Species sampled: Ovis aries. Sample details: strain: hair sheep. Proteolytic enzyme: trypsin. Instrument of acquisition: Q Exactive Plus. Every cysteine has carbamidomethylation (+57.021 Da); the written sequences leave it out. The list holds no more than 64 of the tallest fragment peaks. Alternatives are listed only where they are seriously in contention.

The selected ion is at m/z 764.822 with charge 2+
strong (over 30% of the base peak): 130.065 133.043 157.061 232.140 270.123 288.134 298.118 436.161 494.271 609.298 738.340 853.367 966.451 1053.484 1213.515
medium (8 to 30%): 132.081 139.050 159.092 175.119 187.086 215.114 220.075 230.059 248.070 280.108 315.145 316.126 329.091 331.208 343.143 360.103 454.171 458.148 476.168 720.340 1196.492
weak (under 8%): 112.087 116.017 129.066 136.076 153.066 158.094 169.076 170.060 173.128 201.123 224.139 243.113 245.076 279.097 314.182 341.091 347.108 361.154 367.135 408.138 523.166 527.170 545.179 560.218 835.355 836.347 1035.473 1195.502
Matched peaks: 175.119 y1 +R, 232.140 y2 +G, 331.208 y3 +V, 494.271 y4 +Y, 609.298 y5 +D, 738.340 y6 +E, 853.367 y7 +D, 966.451 y8 +L, 1053.484 y9 +S, 1213.515 y10 +C, 316.126 b2 +EW, 158.094 y1-NH3, 215.114 y2-NH3, 314.182 y3-NH3, 835.355 y7-H2O, 836.347 y7-NH3, 1035.473 y9-H2O, 1195.502 y10-H2O, 1196.492 y10-NH3, 298.118 b2-H2O, 458.148 b3-H2O, 545.179 b4-H2O, 288.134 a2, 173.128 int. SL-CO, 201.123 int. SL, 220.075 int. CS-CO, 230.059 int. CS-H2O, 245.076 int. DE, 248.070 int. CS, 279.097 int. DY, 343.143 int. CSL-H2O, 360.103 int. DED, 361.154 int. CSL, 408.138 int. EDY, 523.166 int. DEDY, 112.087 immonium R-NH3, 133.043 immonium C(cam), 136.076 immonium Y, 159.092 immonium W
ID: EWCSLDEDYVGR [99%]
Modified residues: only the fixed ones | Precursor neutral mass: 1527.629 Da | Stretches of unproven order: E1-W2